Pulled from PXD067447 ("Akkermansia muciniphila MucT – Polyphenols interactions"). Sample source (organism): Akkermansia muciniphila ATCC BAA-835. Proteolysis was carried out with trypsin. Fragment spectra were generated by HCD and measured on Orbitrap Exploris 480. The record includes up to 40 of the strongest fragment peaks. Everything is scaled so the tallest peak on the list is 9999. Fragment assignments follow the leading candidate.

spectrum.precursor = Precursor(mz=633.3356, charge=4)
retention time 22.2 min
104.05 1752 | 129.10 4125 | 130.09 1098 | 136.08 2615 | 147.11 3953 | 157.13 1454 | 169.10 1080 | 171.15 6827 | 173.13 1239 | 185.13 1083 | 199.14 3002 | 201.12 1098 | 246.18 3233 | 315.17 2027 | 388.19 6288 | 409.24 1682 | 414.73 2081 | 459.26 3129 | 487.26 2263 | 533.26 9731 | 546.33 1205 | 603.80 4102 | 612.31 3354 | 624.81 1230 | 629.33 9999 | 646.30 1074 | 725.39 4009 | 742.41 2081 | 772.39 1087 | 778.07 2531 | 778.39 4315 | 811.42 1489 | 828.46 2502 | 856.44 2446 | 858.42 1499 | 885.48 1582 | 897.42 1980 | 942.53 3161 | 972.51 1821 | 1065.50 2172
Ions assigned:
| m/z | ion |
|---|---|
| 147.11 | y1 |
| 629.33 | y6 |
| 315.17 | y6 2+ |
| 742.41 | y7 |
| 942.53 | y9 |
| 778.07 | y21 3+ |
| 199.14 | b2 |
| 129.10 | y1-H2O |
| 130.09 | y1-NH3 |
| 171.15 | a2 |
| 136.08 | Imm-Y |
| 778.39 | y21 3+ isotope |
Best match: VVESPYRTEEGKNVSLIPEGAQK
Estimated confidence: possible
Probable co-eluting peptide: RPSGVDIMASGPNAGTQLK, 3+, precursor 633.66. Ions: y5 546.33, b6 612.31, b7 725.39, y8 828.46, b8 856.44, y9 885.48, y10 972.51